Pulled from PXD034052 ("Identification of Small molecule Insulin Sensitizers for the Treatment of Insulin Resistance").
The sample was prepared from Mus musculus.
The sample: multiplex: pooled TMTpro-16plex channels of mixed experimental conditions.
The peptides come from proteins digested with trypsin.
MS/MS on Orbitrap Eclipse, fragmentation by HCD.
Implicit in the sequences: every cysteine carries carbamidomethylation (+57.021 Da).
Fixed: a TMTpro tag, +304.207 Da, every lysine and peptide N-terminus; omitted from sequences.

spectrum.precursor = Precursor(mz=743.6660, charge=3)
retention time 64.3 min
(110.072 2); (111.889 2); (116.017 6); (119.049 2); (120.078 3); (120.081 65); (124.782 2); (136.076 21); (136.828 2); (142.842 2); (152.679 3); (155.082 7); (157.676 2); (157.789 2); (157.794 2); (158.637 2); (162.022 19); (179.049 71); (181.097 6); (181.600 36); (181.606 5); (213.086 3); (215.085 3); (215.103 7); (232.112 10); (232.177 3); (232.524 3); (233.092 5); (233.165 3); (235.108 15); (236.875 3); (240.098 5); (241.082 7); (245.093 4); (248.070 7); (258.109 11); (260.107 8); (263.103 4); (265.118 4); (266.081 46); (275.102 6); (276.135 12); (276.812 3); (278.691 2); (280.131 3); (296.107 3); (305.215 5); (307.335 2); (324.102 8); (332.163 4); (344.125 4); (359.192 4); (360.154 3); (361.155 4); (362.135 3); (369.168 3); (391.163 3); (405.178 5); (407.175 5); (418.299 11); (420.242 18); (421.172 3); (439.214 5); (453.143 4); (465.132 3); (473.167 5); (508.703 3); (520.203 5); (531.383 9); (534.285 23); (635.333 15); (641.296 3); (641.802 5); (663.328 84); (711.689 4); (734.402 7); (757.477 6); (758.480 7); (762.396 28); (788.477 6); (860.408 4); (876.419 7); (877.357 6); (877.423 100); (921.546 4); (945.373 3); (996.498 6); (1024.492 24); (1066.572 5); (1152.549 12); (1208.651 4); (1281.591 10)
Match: DNEVDFQEYCVFLSC 99%
Modifications: only the fixed ones
Calculated monoisotopic mass: 2227.9727 Da
Precursor mass error: +1.6 ppm
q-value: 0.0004
Peaks accounted for: {"imm. F": 120.081, "imm. Y": 136.076, "y1": 179.049, "int. VD": 215.103, "int. CV-CO": 232.112, "int. DF-CO": 235.108, "int. QE-H2O": 240.098, "y2-H2O": 248.070, "int. QE": 258.109, "int. CV": 260.107, "int. DF": 263.103, "y2": 266.081, "int. FQ": 276.135, "int. YC-CO": 296.107, "tag ion": 305.215, "int. YC": 324.102, "y3-H2O": 361.155, "int. DFQ": 391.163, "int. FQE": 405.178, "int. CVF": 407.175, "b1": 420.242, "int. QEY": 421.172, "int. EYC": 453.143, "int. DFQE": 520.203, "b2": 534.285, "a3": 635.333, "b3": 663.328, "a4": 734.402, "b4": 762.396, "b5": 877.423, "a6": 996.498, "b6": 1024.492, "b7": 1152.549, "b8": 1281.591}